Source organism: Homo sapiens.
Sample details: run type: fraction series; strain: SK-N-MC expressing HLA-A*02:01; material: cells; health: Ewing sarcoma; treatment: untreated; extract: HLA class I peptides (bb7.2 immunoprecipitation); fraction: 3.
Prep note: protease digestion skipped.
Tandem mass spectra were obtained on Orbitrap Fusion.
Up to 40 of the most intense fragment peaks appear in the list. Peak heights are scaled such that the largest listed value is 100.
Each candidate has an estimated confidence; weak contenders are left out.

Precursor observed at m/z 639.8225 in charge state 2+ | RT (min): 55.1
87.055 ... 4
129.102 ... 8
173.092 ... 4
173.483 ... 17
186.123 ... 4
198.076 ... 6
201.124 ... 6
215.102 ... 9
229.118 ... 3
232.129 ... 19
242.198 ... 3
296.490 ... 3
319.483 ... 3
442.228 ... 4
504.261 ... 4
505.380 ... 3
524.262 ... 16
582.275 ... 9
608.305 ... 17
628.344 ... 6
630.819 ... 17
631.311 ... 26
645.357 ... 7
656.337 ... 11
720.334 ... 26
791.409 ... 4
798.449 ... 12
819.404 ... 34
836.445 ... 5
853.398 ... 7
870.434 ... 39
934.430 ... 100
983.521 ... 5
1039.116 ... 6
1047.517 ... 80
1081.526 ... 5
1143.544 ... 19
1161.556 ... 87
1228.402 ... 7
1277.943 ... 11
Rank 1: RISM[Oxidation]SEVDLNV
How sure: 0.99
Not ruled out: n/a
Calculated monoisotopic mass: 1277.6286 Da | Share of listed intensity explained: 79% | Bond coverage: 6 of 10 | Protein match: Neuroblast differentiation-associated protein AHNAK (AHNAK, Q09666) | Protein's organism: Homo sapiens | Observed mass: 1277.630 Da
Fragment matches:
87.055 → immonium N
201.124 → internal-IS
215.102 → y2-NH3
229.118 → internal-EV
232.129 → y2
242.198 → a2
442.228 → y4-H2O
504.261 → b4
524.262 → b9++
630.819 → precursor-H2O++
631.311 → precursor-NH3++
656.337 → b6-CH4SO
720.334 → b6
791.409 → a7
819.404 → b7
870.434 → b8-CH4SO
934.430 → b8
983.521 → b9-CH4SO
1047.517 → b9
1143.544 → b10-H2O
1161.556 → b10